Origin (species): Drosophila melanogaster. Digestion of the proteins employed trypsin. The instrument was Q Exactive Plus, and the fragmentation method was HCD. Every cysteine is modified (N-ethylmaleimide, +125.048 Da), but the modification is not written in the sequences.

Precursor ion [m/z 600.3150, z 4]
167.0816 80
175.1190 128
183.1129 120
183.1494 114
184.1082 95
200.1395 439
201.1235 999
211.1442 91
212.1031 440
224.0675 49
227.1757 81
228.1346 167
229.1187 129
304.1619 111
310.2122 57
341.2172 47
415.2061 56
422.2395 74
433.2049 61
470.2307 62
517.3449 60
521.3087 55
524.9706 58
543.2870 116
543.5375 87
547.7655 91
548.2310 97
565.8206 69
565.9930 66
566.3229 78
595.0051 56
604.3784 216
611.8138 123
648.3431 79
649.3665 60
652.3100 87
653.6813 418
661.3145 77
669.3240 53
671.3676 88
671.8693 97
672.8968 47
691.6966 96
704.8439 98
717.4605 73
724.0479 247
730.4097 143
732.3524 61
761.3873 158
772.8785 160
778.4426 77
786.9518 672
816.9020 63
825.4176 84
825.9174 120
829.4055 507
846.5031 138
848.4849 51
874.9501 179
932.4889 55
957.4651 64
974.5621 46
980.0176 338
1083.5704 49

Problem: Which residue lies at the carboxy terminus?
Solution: Residue: arginine (R).

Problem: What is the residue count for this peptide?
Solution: The peptide has 21 residues.

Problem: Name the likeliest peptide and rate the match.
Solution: DLPNPLVQLADKHQPALDEER [99%]

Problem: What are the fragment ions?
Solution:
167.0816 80 none
175.1190 128 y1
183.1129 120 none
183.1494 114 int(LP-CO)
184.1082 95 int(PN-CO)
200.1395 439 int(VQ-CO)
201.1235 999 a2
211.1442 91 int(LP)
212.1031 440 int(PN)
224.0675 49 none
227.1757 81 none
228.1346 167 int(VQ)
229.1187 129 b2
304.1619 111 y2
310.2122 57 int(PLV)
341.2172 47 int(LVQ)
415.2061 56 y7++
422.2395 74 int(LPNP)
433.2049 61 y3
470.2307 62 y12+++
517.3449 60 none
521.3087 55 int(PNPLV)
524.9706 58 none
543.2870 116 y19++++
543.5375 87 y19++++ iso1
547.7655 91 y9++
548.2310 97 y4
565.8206 69 none
565.9930 66 none
566.3229 78 none
595.0051 56 none
604.3784 216 none
611.8138 123 y10++
648.3431 79 none
649.3665 60 int(PNPLVQ)
652.3100 87 none
653.6813 418 y17+++
661.3145 77 y5
669.3240 53 y11++
671.3676 88 none
671.8693 97 none
672.8968 47 none
691.6966 96 y18+++
704.8439 98 y12++
717.4605 73 none
724.0479 247 y19+++
730.4097 143 none
732.3524 61 y6
761.3873 158 y13++
772.8785 160 none
778.4426 77 none
786.9518 672 none
816.9020 63 y14-NH3++
825.4176 84 y14++
825.9174 120 y14++ iso1
829.4055 507 y7
846.5031 138 none
848.4849 51 none
874.9501 179 y15++
932.4889 55 none
957.4651 64 y8
974.5621 46 none
980.0176 338 y17++
1083.5704 49 none